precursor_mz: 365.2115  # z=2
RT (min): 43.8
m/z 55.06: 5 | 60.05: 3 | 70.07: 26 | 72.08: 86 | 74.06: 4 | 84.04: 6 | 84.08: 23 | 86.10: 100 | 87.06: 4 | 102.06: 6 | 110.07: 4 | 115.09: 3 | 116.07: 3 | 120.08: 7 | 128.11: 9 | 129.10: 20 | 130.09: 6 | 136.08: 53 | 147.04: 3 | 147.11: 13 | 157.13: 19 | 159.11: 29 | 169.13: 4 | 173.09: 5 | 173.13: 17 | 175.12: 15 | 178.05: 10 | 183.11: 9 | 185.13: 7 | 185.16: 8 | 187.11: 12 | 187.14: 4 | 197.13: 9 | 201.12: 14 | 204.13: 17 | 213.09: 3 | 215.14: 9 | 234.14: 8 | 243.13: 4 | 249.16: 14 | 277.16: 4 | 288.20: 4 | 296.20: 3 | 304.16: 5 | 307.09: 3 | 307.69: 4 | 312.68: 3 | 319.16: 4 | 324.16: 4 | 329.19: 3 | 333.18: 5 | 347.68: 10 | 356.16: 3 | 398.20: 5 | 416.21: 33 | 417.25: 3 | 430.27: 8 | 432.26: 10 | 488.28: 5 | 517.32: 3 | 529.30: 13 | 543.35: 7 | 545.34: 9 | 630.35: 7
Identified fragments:
m/z 147.11: y(1)
m/z 204.13: y(2)
m/z 319.16: y(3)
m/z 416.21: y(4)
m/z 529.30: y(5)
m/z 630.35: y(6)
m/z 201.12: b(2)
m/z 129.10: y(1)-H2O
m/z 130.09: y(1)-NH3
m/z 187.11: y(2)-NH3
m/z 398.20: y(4)-H2O
m/z 183.11: b(2)-H2O
m/z 296.20: b(3)-H2O
m/z 173.13: a(2)
m/z 187.14: internal-TL-CO
m/z 197.13: internal-TL-H2O
m/z 213.09: internal-PD
m/z 215.14: internal-TL
m/z 70.07: imm(P)
m/z 72.08: imm(V)
m/z 74.06: imm(T)
m/z 84.08: imm(K-NH3)
m/z 86.10: imm(L/I)
Possible sequences: {"VTLPDGK": "99%"}
Mods: none
Molecular formula: C32H56N8O11
Calculated mass: 728.4069 Da
Share of listed intensity explained: 58%
Bonds covered: 6 of 6
Measured neutral mass: 728.408 Da
Stretches of unproven order: none

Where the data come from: The study's record names Homo sapiens and Mus musculus. The digestion used trypsin. Acquisition instrument: Q Exactive.